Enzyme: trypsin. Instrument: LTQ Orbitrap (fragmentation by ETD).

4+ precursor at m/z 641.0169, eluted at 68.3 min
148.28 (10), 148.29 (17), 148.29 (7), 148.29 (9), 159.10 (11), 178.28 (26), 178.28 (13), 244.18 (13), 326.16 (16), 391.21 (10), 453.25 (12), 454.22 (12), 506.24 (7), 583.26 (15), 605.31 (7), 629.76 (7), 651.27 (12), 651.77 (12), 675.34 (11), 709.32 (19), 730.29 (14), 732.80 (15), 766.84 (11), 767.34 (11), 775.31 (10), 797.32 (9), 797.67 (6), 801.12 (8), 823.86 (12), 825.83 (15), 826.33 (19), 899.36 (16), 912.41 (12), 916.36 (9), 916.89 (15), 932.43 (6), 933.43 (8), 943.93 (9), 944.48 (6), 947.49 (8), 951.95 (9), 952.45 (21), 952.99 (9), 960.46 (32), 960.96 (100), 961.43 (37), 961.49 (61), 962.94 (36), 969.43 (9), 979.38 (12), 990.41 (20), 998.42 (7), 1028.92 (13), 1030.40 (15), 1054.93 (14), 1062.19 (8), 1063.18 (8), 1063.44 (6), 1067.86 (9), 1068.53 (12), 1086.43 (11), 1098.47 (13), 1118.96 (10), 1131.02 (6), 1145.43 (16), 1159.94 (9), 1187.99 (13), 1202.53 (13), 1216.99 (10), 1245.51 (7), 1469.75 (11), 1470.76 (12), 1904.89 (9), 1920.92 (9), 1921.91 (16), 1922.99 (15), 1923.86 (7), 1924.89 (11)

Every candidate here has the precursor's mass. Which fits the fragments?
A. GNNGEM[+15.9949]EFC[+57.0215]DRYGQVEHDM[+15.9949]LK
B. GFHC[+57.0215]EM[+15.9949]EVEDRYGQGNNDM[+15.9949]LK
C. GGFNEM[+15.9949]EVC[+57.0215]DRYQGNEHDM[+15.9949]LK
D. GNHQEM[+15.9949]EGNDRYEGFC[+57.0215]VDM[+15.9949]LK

GNHQEM[+15.9949]EGNDRYEGFC[+57.0215]VDM[+15.9949]LK, candidate D. Matched c and z ions by option: 6 for A, 6 for B, 6 for C and 30 for D.

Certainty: 0.99
Assigned peaks: z2 244.18 | z3 391.21 | z4 506.24 | z5 605.31 | z7 912.41 | z8 969.43 | z9 1098.47 | z11 2+ 709.32 | z12 2+ 766.84 | z13 2+ 823.86 | z15 2+ 916.89 | z16 2+ 990.41 | z17 2+ 1054.93 | z18 2+ 1118.96 | c3 326.16 | c4 454.22 | c5 583.26 | c6 730.29 | c8 916.36 | c9 1030.40 | c10 1145.43 | c11 2+ 651.27 | c12 2+ 732.80 | c13 2+ 797.32 | c14 2+ 825.83 | c15 2+ 899.36 | c16 2+ 979.38 | c17 2+ 1028.92 | c18 2+ 1086.43 | c19 2+ 1159.94 | c11 2+ isotope 651.77 | z12 2+ isotope 767.34 | c14 2+ isotope 826.33